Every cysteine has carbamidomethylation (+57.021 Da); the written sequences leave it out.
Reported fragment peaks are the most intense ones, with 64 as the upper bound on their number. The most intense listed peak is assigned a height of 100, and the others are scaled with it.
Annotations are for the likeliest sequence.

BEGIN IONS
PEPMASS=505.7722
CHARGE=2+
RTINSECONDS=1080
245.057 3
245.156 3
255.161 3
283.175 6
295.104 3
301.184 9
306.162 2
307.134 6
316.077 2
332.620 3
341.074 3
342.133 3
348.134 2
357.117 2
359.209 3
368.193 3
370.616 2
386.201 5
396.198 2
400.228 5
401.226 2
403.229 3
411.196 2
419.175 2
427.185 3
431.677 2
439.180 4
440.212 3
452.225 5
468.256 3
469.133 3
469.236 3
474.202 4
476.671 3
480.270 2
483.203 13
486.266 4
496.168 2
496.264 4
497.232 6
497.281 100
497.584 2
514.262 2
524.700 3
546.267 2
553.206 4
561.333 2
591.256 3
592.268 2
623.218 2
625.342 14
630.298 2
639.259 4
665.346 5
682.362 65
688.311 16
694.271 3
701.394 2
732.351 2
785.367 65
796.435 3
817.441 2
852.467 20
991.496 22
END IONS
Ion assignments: {"y4+": 400.228, "y5+ +P": 497.281, "y6+ +Q": 625.342, "y7+ +G": 682.362, "y9+ +GL": 852.467, "b5+": 386.201, "b6+ +Q": 514.262, "y10-H2O++": 468.256, "b5-H2O+": 368.193, "b6-NH3+": 497.232, "a6+": 486.266}
Best match: GTGLGQPGAPR
Confidence in the match: 0.99
Modifications: none | Chemical formula: C42H71N15O14 | Mass error: -0.6 ppm | Bond coverage: 5 of 10 | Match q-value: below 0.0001 | Organism: Caulobacter vibrioides | Precursor neutral mass: 1009.530 Da

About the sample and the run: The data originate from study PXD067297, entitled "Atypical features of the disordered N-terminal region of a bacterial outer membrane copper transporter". The sample originates from Caulobacter vibrioides NA1000. Sample conditions: strain: NA1000; medium: PYE. Proteins were digested with trypsin. The instrument in this experiment was timsTOF Pro.